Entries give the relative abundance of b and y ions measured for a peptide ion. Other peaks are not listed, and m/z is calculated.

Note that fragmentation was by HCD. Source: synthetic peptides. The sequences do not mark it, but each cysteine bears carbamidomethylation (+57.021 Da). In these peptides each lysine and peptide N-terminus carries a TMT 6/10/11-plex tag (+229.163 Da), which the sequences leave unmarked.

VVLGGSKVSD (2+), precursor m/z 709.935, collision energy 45
m/z: 329.239; Int: 100 b(1)
m/z: 428.307; Int: 57 b(2)
m/z: 541.391; Int: 16 b(3)
m/z: 550.366; Int: 6 b(7)^2+
m/z: 598.413; Int: 8 b(4)
m/z: 655.434; Int: 6 b(5)
m/z: 677.403; Int: 5 y(4)
m/z: 742.466; Int: 5 b(6)
m/z: 764.435; Int: 3 y(5)
m/z: 821.457; Int: 4 y(6)
m/z: 878.478; Int: 12 y(7)
m/z: 991.562; Int: 6 y(8)
m/z: 1090.631; Int: 5 y(9)

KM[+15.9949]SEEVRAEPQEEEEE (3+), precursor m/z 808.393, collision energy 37
m/z: 148.060; Int: 100 y(1)
m/z: 277.103; Int: 19 y(2)
m/z: 294.218; Int: 21 b(1)^2+
m/z: 367.735; Int: 6 b(2)^2+
m/z: 406.146; Int: 4 y(3)
m/z: 475.773; Int: 9 b(4)^2+
m/z: 540.294; Int: 15 b(5)^2+
m/z: 587.428; Int: 17 b(1)
m/z: 589.828; Int: 6 b(6)^2+
m/z: 667.879; Int: 9 b(7)^2+
m/z: 703.397; Int: 2 b(8)^2+
m/z: 767.919; Int: 32 b(9)^2+
m/z: 816.445; Int: 2 b(10)^2+
m/z: 880.474; Int: 13 b(11)^2+
m/z: 889.342; Int: 13 y(7)
m/z: 944.996; Int: 15 b(12)^2+
m/z: 1009.517; Int: 19 b(13)^2+
m/z: 1074.038; Int: 15 b(14)^2+
m/z: 1344.591; Int: 4 y(11)

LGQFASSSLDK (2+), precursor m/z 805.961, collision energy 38
m/z: 343.254; Int: 34 b(1)
m/z: 376.276; Int: 100 y(1)
m/z: 400.276; Int: 22 b(2)
m/z: 491.303; Int: 16 y(2)
m/z: 528.334; Int: 34 b(3)
m/z: 604.387; Int: 7 y(3)
m/z: 675.403; Int: 19 b(4)
m/z: 691.419; Int: 10 y(4)
m/z: 746.440; Int: 15 b(5)
m/z: 778.451; Int: 9 y(5)
m/z: 833.472; Int: 8 b(6)
m/z: 865.483; Int: 13 y(6)
m/z: 920.504; Int: 5 b(7)
m/z: 936.520; Int: 10 y(7)
m/z: 1007.536; Int: 5 b(8)
m/z: 1083.588; Int: 7 y(8)
m/z: 1120.620; Int: 3 b(9)
m/z: 1211.647; Int: 2 y(9)
m/z: 1235.647; Int: 11 b(10)
m/z: 1268.668; Int: 7 y(10)

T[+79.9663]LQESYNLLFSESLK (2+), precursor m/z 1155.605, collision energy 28
m/z: 376.276; Int: 100 y(1)
m/z: 411.184; Int: 89 b(1)
m/z: 489.360; Int: 27 y(2)
m/z: 576.392; Int: 46 y(3)
m/z: 652.327; Int: 49 b(3)
m/z: 705.434; Int: 25 y(4)
m/z: 781.369; Int: 68 b(4)
m/z: 792.466; Int: 63 y(5)
m/z: 939.535; Int: 54 y(6)
m/z: 1052.619; Int: 62 y(7)
m/z: 1165.703; Int: 24 y(8)
m/z: 1258.592; Int: 20 b(8)
m/z: 1279.746; Int: 32 y(9)
m/z: 1371.676; Int: 31 b(9)
m/z: 1518.744; Int: 27 b(10)
m/z: 1529.841; Int: 47 y(11)
m/z: 1658.884; Int: 38 y(12)
m/z: 1734.819; Int: 24 b(12)
m/z: 1786.943; Int: 30 y(13)
m/z: 1900.026; Int: 32 y(14)

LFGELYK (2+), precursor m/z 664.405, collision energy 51
m/z: 343.254; Int: 100 b(1)
m/z: 376.276; Int: 49 y(1)
m/z: 490.323; Int: 35 b(2)
m/z: 539.339; Int: 28 y(2)
m/z: 547.344; Int: 41 b(3)
m/z: 652.423; Int: 9 y(3)
m/z: 676.387; Int: 54 b(4)
m/z: 781.466; Int: 2 y(4)
m/z: 789.471; Int: 4 b(5)
m/z: 838.487; Int: 4 y(5)
m/z: 985.556; Int: 2 y(6)

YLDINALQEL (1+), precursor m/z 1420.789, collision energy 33
m/z: 389.203; Int: 1 y(3)
m/z: 393.234; Int: 24 b(1)
m/z: 506.318; Int: 16 b(2)
m/z: 621.345; Int: 100 b(3)
m/z: 734.429; Int: 27 b(4)
m/z: 848.472; Int: 52 b(5)
m/z: 919.509; Int: 58 b(6)
m/z: 1032.593; Int: 32 b(7)
m/z: 1160.651; Int: 17 b(8)
m/z: 1289.694; Int: 9 b(9)

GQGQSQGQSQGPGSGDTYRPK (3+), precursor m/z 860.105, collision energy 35
m/z: 287.192; Int: 18 b(1)
m/z: 376.276; Int: 9 y(1)
m/z: 396.750; Int: 9 y(4)^2+
m/z: 415.250; Int: 36 b(2)
m/z: 447.274; Int: 100 y(5)^2+
m/z: 472.272; Int: 23 b(3)
m/z: 473.328; Int: 91 y(2)
m/z: 533.298; Int: 5 y(7)^2+
m/z: 600.330; Int: 77 b(4)
m/z: 629.430; Int: 5 y(3)
m/z: 653.851; Int: 45 y(10)^2+
m/z: 682.362; Int: 55 y(11)^2+
m/z: 687.362; Int: 45 b(5)
m/z: 746.391; Int: 14 y(12)^2+
m/z: 789.907; Int: 23 y(13)^2+
m/z: 792.493; Int: 9 y(4)
m/z: 815.421; Int: 59 b(6)
m/z: 872.442; Int: 41 b(7)
m/z: 882.447; Int: 14 y(15)^2+
m/z: 893.541; Int: 41 y(5)
m/z: 946.477; Int: 5 y(16)^2+
m/z: 989.993; Int: 9 y(17)^2+
m/z: 1000.501; Int: 50 b(8)
m/z: 1008.568; Int: 5 y(6)
m/z: 1053.494; Int: 9 b(19)^2+
m/z: 1054.022; Int: 14 y(18)^2+
m/z: 1065.589; Int: 23 y(7)
m/z: 1082.533; Int: 9 y(19)^2+
m/z: 1087.533; Int: 27 b(9)
m/z: 1152.621; Int: 18 y(8)
m/z: 1209.642; Int: 18 y(9)
m/z: 1215.592; Int: 27 b(10)
m/z: 1272.613; Int: 27 b(11)
m/z: 1306.695; Int: 50 y(10)
m/z: 1363.717; Int: 59 y(11)
m/z: 1491.775; Int: 9 y(12)
m/z: 1578.807; Int: 18 y(13)
m/z: 1685.768; Int: 14 b(16)
m/z: 1763.887; Int: 5 y(15)

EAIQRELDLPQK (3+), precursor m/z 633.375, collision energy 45
m/z: 301.197; Int: 9 y(3)^2+
m/z: 359.213; Int: 53 b(1)
m/z: 376.276; Int: 78 y(1)
m/z: 414.250; Int: 19 b(5)^2+
m/z: 430.250; Int: 95 b(2)
m/z: 478.772; Int: 14 b(6)^2+
m/z: 504.334; Int: 40 y(2)
m/z: 535.314; Int: 9 b(7)^2+
m/z: 543.334; Int: 83 b(3)
m/z: 592.827; Int: 93 b(8)^2+
m/z: 601.387; Int: 100 y(3)
m/z: 649.369; Int: 4 b(9)^2+
m/z: 671.393; Int: 35 b(4)
m/z: 697.896; Int: 3 b(10)^2+
m/z: 714.471; Int: 29 y(4)
m/z: 761.925; Int: 2 b(11)^2+
m/z: 770.456; Int: 4 y(11)^2+
m/z: 829.498; Int: 6 y(5)
m/z: 942.582; Int: 3 y(6)
m/z: 956.536; Int: 11 b(6)
m/z: 1069.620; Int: 2 b(7)
m/z: 1071.625; Int: 3 y(7)
m/z: 1184.647; Int: 29 b(8)
m/z: 1297.731; Int: 2 b(9)

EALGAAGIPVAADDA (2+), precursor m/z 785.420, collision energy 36
m/z: 205.082; Int: 8 y(2)
m/z: 320.109; Int: 6 y(3)
m/z: 391.146; Int: 2 y(4)
m/z: 430.250; Int: 11 b(2)
m/z: 462.183; Int: 6 y(5)
m/z: 658.304; Int: 14 y(7)
m/z: 671.393; Int: 19 b(5)
m/z: 742.430; Int: 21 b(6)
m/z: 799.451; Int: 100 b(7)
m/z: 912.535; Int: 44 b(8)
m/z: 1009.588; Int: 2 b(9)
m/z: 1108.656; Int: 3 b(10)

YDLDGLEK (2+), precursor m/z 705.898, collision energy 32
m/z: 376.276; Int: 45 y(1)
m/z: 393.234; Int: 23 b(1)
m/z: 505.318; Int: 23 y(2)
m/z: 508.260; Int: 80 b(2)
m/z: 618.402; Int: 7 y(3)
m/z: 621.345; Int: 12 b(3)
m/z: 675.424; Int: 100 y(4)
m/z: 736.371; Int: 93 b(4)
m/z: 790.451; Int: 21 y(5)
m/z: 793.393; Int: 14 b(5)
m/z: 903.535; Int: 38 y(6)
m/z: 906.477; Int: 18 b(6)
m/z: 1018.562; Int: 26 y(7)
m/z: 1035.520; Int: 21 b(7)